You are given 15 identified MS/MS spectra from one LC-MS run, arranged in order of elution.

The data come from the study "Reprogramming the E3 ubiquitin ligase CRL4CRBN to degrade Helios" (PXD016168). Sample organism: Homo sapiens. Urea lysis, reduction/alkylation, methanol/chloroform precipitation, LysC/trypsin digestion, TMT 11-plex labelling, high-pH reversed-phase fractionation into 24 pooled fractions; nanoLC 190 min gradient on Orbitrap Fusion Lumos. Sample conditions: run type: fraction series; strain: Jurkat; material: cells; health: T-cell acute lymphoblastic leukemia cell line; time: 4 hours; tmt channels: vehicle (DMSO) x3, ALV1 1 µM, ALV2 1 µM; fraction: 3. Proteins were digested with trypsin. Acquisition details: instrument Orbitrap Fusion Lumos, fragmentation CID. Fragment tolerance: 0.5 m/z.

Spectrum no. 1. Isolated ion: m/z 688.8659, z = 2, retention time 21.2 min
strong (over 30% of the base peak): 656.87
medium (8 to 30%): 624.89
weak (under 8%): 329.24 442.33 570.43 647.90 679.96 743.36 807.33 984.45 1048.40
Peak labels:
329.24  b1
442.33  b2
570.43  b3
What it could be:
1. (tmt)-VIQPM(ox)GM(ox)SPR (0.90)
Monoisotopic mass: 1375.7155 Da | Precursor mass error: +1.3 ppm | Observed mass: 1375.717 Da | Order taken from the database: P4-R10

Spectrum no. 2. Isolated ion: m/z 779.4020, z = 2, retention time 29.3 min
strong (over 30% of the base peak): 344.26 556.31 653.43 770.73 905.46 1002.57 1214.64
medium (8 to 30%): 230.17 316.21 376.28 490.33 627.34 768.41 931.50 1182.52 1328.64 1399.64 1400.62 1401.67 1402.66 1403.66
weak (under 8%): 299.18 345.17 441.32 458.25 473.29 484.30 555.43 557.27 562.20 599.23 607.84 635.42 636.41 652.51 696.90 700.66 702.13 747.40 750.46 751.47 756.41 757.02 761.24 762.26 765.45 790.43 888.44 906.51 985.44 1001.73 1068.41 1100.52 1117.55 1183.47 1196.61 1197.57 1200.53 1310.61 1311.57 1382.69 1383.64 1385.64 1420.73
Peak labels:
316.21  a1
344.26  b1
376.28  y1
441.32  b2
473.29  y2-NH3
490.33  y2
556.31  b3
557.27  b3 isotope
607.84  y8++
627.34  b4
635.42  y3-H2O
653.43  y3
750.46  y4-H2O
768.41  y4
770.73  precursor-H2O++
790.43  b5
888.44  b6-NH3
905.46  b6
906.51  b6 isotope
931.50  y5
985.44  y6-NH3
1002.57  y6
1068.41  b7
1100.52  y7-NH3
1117.55  y7
1182.52  b8
1183.47  b8 isotope
1196.61  y8-H2O
1214.64  y8
What it could be:
1. (tmt)-NPDAYDYNK(tmt) (0.99)
Monoisotopic mass: 1556.7877 Da | Precursor mass error: +1.1 ppm | Observed mass: 1556.789 Da | Order taken from the database: none

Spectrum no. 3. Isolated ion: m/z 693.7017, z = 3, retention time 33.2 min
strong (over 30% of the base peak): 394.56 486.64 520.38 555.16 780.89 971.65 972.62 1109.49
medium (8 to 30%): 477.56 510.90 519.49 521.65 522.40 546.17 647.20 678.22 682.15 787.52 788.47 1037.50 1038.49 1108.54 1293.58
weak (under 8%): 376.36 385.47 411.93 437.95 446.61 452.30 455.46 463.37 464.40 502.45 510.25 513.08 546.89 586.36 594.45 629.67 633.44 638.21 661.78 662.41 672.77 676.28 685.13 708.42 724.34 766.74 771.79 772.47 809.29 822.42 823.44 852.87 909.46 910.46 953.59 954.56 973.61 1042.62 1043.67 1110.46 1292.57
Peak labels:
376.36  y1
394.56  y6++
463.37  y2
464.40  y2 isotope
477.56  y8-H2O++
486.64  y8++
502.45  y3-H2O
519.49  b7++
520.38  y3
521.65  y9++
555.16  b8++
633.44  y4
647.20  b10++
708.42  b4
787.52  y6
788.47  y6 isotope
822.42  b5
823.44  b5 isotope
909.46  b6
953.59  y8-H2O
954.56  y8-NH3
971.65  y8
1037.50  b7
1042.62  y9
1108.54  b8
1292.57  b10
What it could be:
1. (tmt)-NSYNNSQAPSPGLGSK(tmt) (0.99)
Monoisotopic mass: 2078.0798 Da | Precursor mass error: +1.7 ppm | Observed mass: 2078.083 Da | Order taken from the database: N1-N4, P9-S10, P11-G12

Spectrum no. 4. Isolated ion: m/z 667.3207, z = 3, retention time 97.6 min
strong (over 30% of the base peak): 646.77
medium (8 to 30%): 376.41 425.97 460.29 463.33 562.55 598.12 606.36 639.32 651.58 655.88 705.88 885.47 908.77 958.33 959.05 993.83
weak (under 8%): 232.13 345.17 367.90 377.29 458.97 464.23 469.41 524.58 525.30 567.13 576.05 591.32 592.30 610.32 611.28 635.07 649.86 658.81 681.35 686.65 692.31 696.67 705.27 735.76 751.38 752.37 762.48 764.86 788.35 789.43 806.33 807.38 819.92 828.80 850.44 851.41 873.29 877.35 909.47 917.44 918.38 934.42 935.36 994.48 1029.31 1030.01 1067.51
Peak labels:
232.13  y2
376.41  b4++
425.97  b5++
460.29  y4
562.55  b8++
591.32  y5
598.12  b9++
692.31  y6
751.38  b4
788.35  y7-H2O
806.33  y7
850.44  b5
877.35  y8
934.42  y9
What it could be:
1. (tmt)-DC(cam)FVVSEGANTMDIGR (0.90)
Monoisotopic mass: 1998.9342 Da | Precursor mass error: +3.0 ppm | Observed mass: 1998.940 Da | Order taken from the database: D1-V4, S6-E7, D13-I14, G15-R16

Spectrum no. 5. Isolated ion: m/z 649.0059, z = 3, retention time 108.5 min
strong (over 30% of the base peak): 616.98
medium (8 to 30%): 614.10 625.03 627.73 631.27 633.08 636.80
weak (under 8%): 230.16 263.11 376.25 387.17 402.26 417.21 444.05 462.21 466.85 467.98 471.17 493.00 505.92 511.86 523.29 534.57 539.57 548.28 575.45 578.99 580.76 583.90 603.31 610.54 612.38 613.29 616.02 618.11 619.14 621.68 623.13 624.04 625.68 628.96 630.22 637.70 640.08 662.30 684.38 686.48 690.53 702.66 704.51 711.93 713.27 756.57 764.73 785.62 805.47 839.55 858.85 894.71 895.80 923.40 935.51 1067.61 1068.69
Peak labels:
376.25  y1
462.21  y6++
505.92  y7++
511.86  b7++
548.28  y3
616.98  b9-H2O++
923.40  y6
What it could be:
1. (tmt)-M(ox)AIM(ox)VQSPMFDGK(tmt) (0.90)
Monoisotopic mass: 1943.9925 Da | Precursor mass error: +1.8 ppm | Observed mass: 1943.996 Da | Order taken from the database: M1-Q6, P8-F10, D11-G12

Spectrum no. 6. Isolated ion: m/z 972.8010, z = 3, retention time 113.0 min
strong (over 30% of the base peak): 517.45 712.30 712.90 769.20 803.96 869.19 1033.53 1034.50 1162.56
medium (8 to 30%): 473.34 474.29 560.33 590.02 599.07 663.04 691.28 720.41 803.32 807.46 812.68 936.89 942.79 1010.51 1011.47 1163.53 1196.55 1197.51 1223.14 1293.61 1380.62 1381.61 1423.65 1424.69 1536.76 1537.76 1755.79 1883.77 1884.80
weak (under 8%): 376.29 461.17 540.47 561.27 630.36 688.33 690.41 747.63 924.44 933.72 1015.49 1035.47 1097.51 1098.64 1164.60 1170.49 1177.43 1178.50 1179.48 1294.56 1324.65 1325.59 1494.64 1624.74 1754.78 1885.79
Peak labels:
376.29  y1
473.34  y2
474.29  y2 isotope
517.45  y7++
560.33  y3
561.27  y3 isotope
599.07  b9++
630.36  b4
663.04  b10++
691.28  y10++
712.30  b11++
720.41  y4
747.63  y11++
769.20  b12++
803.32  b13-H2O++
807.46  y5
812.68  b13++
869.19  b14-H2O++
942.79  b15++
1010.51  b7
1011.47  b7 isotope
1015.49  y7-H2O
1033.53  y7
1034.50  y7 isotope
1097.51  b8
1162.56  y8
1163.53  y8 isotope
1196.55  b9
1197.51  b9 isotope
1293.61  y9
1294.56  y9 isotope
1324.65  b10
1325.59  b10 isotope
1380.62  y10
1381.61  y10 isotope
1423.65  b11
1424.69  b11 isotope
1536.76  b12
1754.78  b14
1883.77  b15
What it could be:
1. (tmt)-AAEEC(cam)GYSVQVISMEPESC(cam)SPK(tmt) (0.99)
Monoisotopic mass: 2915.3757 Da | Precursor mass error: +1.9 ppm | Observed mass: 2915.381 Da | Order taken from the database: A1-E4, C5-Y7, P16-E17

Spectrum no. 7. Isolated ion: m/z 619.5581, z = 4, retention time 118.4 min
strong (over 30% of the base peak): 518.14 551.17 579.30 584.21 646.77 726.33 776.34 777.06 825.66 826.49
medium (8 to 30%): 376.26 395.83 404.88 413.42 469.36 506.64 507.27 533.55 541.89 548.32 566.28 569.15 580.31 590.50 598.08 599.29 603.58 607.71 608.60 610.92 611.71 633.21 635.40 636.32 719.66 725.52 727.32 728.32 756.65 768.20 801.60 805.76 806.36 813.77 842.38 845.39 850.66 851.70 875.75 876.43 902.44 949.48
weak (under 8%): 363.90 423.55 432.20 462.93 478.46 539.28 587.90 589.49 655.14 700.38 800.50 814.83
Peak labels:
363.90  y5++
413.42  y6++
432.20  y3
462.93  y7++
518.14  b11+++
551.17  b12+++
579.30  y4
584.21  b13+++
635.40  b8++
719.66  b10++
726.33  y5
727.32  y5 isotope
776.34  b11++
825.66  y6 or b12++
875.75  b13++
What it could be:
1. (tmt)-EHNFFHLDPANVVM(ox)FEQR (0.90)
Monoisotopic mass: 2474.2004 Da | Precursor mass error: +1.2 ppm | Observed mass: 2474.203 Da | Order taken from the database: E1-D8, P9-A10, E16-R18

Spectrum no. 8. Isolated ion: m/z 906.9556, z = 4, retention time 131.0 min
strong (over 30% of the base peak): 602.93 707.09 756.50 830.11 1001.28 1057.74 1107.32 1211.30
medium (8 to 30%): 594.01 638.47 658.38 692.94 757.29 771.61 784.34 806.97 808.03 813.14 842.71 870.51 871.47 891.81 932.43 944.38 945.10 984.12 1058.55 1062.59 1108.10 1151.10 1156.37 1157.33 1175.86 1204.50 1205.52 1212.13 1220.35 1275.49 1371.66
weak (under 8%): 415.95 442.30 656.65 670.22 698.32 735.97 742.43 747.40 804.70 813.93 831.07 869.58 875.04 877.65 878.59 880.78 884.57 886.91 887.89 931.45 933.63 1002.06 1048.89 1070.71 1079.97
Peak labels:
594.01  y10++ or b8-H2O++
602.93  b8++
638.47  b9++
658.38  y6-H2O or y11++
707.09  b10++
756.50  b11++
784.34  y20+++
813.14  b12++
830.11  y14++
869.58  b13++
870.51  y8
871.47  y8 isotope
878.59  y15-H2O++
944.38  y16++ or b6-NH3
984.12  b15++
1001.28  y17++
1057.74  y18++
1070.71  y27+++
1107.32  y19++
1151.10  b28+++
1175.86  y20++
1204.50  b8
1205.52  b8 isotope
1211.30  y21++
1220.35  b19++
1275.49  b9
What it could be:
1. (tmt)-GEREEMQDAHVILNDITEEC(cam)RPPSSLITR (0.99)
Monoisotopic mass: 3623.7875 Da | Precursor mass error: +1.6 ppm | Observed mass: 3623.793 Da | Order taken from the database: G1-E2, R3-D8, N14-D15, I16-E19, C20-R21, P22-T28

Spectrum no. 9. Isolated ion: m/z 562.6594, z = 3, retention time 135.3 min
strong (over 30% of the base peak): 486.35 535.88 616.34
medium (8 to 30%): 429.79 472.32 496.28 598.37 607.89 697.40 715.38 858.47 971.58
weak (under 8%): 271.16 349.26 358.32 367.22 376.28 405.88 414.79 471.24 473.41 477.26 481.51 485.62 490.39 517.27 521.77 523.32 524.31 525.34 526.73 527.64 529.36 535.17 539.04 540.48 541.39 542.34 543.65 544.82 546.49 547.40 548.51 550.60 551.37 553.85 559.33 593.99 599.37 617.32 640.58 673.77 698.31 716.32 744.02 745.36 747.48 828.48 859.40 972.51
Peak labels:
414.79  y8++
429.79  b6++
472.32  y4
473.41  y4 isotope
486.35  b7++
529.36  b3
535.88  y10++ or b8++
541.39  y5-H2O
598.37  b4-H2O or y6-H2O
607.89  b10++
616.34  y6 or b4
697.40  y7-H2O
698.31  y7-H2O isotope
715.38  y7
716.32  y7 isotope
745.36  b5
828.48  y8
858.47  b6
859.40  b6 isotope
971.58  b7
972.51  b7 isotope
What it could be:
1. (tmt)-GEISELLVGSPSIR (0.99)
Monoisotopic mass: 1684.9562 Da | Precursor mass error: +0.1 ppm | Observed mass: 1684.956 Da | Order taken from the database: G1-I3, S4-E5, V8-S10, P11-R14

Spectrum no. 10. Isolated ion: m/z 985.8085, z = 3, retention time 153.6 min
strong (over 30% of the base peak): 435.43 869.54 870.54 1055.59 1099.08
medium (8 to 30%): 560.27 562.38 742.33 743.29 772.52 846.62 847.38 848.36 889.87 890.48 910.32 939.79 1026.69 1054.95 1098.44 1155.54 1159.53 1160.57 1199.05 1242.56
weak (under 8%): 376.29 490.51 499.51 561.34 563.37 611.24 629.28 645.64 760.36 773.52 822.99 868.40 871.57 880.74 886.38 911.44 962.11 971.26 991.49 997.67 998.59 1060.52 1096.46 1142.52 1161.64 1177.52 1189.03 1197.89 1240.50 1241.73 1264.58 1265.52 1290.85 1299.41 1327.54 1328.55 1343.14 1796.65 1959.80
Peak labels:
376.29  y1
435.43  y5++
499.51  y6++
560.27  b6
561.34  b6 isotope
562.38  y2
563.37  y2 isotope
629.28  b7-H2O
742.33  b8-H2O
760.36  b8
772.52  y4
773.52  y4 isotope
846.62  y12++
847.38  b9
848.36  b9 isotope
869.54  y5
870.54  y5 isotope
886.38  b10-H2O
889.87  y13++ or b19-H2O++
939.79  y14++
991.49  b11
997.67  y6
998.59  y6 isotope
1026.69  y16++
1054.95  y17++
1060.52  b12-H2O
1098.44  y18++
1155.54  y19++
1159.53  b13-H2O
1177.52  b13
1199.05  y20++
1242.56  y21++
1264.58  b14
1265.52  b14 isotope
1299.41  y22++
1343.14  y23++
What it could be:
1. (ac)-AASSNSSLSGSSVSSDAEEYQPPIWK(tmt) (0.99)
Monoisotopic mass: 2954.3984 Da | Precursor mass error: +1.8 ppm | Observed mass: 2954.404 Da | Order taken from the database: A1-S3, S15-Y20, P23-I24

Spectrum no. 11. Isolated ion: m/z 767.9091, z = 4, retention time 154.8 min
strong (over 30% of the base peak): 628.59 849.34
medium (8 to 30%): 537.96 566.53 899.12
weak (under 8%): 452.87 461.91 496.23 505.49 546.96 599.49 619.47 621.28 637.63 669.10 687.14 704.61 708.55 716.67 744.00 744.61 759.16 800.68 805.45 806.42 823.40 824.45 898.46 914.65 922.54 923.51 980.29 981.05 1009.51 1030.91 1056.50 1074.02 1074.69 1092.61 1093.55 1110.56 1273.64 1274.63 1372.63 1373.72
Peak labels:
566.53  y12+++
599.49  y13+++
628.59  b9-H2O++
708.55  y9++
716.67  y16+++
823.40  b5
824.45  b5 isotope
849.34  y12++
898.46  y13++
922.54  b6
923.51  b6 isotope
980.29  y14++
1074.02  y16++
1092.61  b8-H2O
1093.55  b8-H2O isotope
1372.63  b10
1373.72  b10 isotope
What it could be:
1. (tmt)-TFDETVSTYVPLAQQVEDFHK(tmt)R (0.90)
Monoisotopic mass: 3067.6020 Da | Precursor mass error: +1.7 ppm | Observed mass: 3067.607 Da | Order taken from the database: T1-T5, S7-T8, P11-A13, Q14-R22

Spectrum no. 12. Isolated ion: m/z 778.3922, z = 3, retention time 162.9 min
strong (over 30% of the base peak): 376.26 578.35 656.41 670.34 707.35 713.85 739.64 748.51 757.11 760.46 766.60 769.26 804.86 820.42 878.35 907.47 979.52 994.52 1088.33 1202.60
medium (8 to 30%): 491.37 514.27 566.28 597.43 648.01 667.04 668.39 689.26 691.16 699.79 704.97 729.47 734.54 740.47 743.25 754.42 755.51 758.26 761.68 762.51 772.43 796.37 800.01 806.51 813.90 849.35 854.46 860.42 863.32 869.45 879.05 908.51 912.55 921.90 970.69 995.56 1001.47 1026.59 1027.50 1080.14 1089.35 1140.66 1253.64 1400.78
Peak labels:
376.26  y1
491.37  y2
566.28  y8++
578.35  y3
667.04  y10++
668.39  b4
670.34  b9++
704.97  b10-H2O++
707.35  y4
713.85  b10++
748.51  b11-H2O++
757.11  b11++
772.43  precursor-H2O+++
804.86  b12-H2O++
813.90  b12++
820.42  y5
854.46  b5
869.45  b13-H2O++
878.35  b13++
907.47  y6
908.51  y6 isotope
921.90  b14++
979.52  b15++
994.52  y7
995.56  y7 isotope
1001.47  b6
1202.60  b8
What it could be:
1. (tmt)-SFFGWFSNHSSIESDK(tmt) (0.99)
Monoisotopic mass: 2332.1530 Da | Precursor mass error: +0.8 ppm | Observed mass: 2332.155 Da | Order taken from the database: S1-G4, S7-N8

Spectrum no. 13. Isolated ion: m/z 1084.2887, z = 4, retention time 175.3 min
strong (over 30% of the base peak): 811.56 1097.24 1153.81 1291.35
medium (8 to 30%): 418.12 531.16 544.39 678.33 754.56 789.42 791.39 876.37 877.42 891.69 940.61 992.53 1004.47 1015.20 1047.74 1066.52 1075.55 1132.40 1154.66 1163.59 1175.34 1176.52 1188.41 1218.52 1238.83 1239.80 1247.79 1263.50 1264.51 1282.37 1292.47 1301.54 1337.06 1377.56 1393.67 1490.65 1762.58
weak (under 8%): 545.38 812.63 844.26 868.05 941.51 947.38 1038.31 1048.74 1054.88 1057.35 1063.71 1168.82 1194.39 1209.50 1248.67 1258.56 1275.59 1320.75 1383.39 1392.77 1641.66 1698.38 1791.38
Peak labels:
544.39  y3
545.38  y3 isotope
754.56  y5
791.39  b12++
811.56  y6
812.63  y6 isotope
940.61  y7
941.51  y7 isotope
1015.20  y19++
1047.74  b16++
1097.24  b17++
1153.81  b18++
1168.82  y9
1238.83  b20-H2O++
1247.79  b20++
1282.37  b21-H2O++
1291.35  b21++
1377.56  y25++
1383.39  b23++
1762.58  b31++
What it could be:
1. (tmt)-YDVDLSLTTQDTEHDMVISTSPSGGSEADIEGPLPAK(tmt) (0.90)
Monoisotopic mass: 4333.1201 Da | Precursor mass error: +1.3 ppm | Observed mass: 4333.126 Da | Order taken from the database: Y1-T12, E13-M16, S19-T20, P22-S23, G24-A28, D29-I30, P33-L34, P35-K37

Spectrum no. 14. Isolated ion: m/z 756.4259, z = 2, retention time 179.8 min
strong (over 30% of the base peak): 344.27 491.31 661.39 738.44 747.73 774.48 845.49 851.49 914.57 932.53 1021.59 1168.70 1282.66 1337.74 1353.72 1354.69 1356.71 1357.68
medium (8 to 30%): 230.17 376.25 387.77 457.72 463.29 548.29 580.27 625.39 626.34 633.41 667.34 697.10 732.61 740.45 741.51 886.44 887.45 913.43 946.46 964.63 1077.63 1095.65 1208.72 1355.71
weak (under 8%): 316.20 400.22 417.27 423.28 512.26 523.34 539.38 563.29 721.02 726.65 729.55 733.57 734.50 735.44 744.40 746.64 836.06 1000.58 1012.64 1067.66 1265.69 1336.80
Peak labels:
316.20  a1
344.27  b1
400.22  y3-NH3
417.27  y3
463.29  a2
491.31  b2
548.29  b3
563.29  y4-NH3
580.27  y4
633.41  a4
661.39  b4
667.34  y5
738.44  y6
747.73  precursor-H2O++
774.48  b5
845.49  b6
851.49  y7
914.57  b7-H2O
932.53  b7
946.46  y8-H2O
964.63  y8
1021.59  y9
1067.66  a8
1077.63  b8-H2O
1095.65  b8
1168.70  y10
1208.72  b9
1337.74  b10
What it could be:
1. (tmt)-NFGLIASYLER (0.99)
Monoisotopic mass: 1510.8347 Da | Precursor mass error: +1.7 ppm | Observed mass: 1510.837 Da | Order taken from the database: none

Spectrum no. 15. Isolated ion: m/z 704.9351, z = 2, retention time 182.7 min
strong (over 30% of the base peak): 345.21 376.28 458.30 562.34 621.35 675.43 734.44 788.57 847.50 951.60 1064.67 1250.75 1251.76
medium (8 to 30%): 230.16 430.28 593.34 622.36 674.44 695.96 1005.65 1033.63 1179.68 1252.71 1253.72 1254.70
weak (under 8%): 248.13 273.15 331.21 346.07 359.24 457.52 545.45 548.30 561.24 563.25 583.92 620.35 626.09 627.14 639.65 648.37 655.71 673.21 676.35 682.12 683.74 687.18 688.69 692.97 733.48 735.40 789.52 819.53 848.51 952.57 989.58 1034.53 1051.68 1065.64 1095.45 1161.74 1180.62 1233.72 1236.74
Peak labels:
345.21  b1
359.24  y1-NH3
376.28  y1
430.28  a2
458.30  b2
545.45  y2-NH3
562.34  y2
563.25  y2 isotope
593.34  a3
621.35  b3
622.36  b3 isotope
675.43  y3
676.35  y3 isotope
695.96  precursor-H2O++
734.44  b4
735.40  b4 isotope
788.57  y4
789.52  y4 isotope
819.53  a5
847.50  b5
848.51  b5 isotope
951.60  y5
952.57  y5 isotope
1005.65  a6
1033.63  b6
1034.53  b6 isotope
1064.67  y6
1065.64  y6 isotope
What it could be:
1. (tmt)-DLYILWK(tmt) (0.99)
Monoisotopic mass: 1407.8532 Da | Precursor mass error: +1.8 ppm | Observed mass: 1407.856 Da | Order taken from the database: none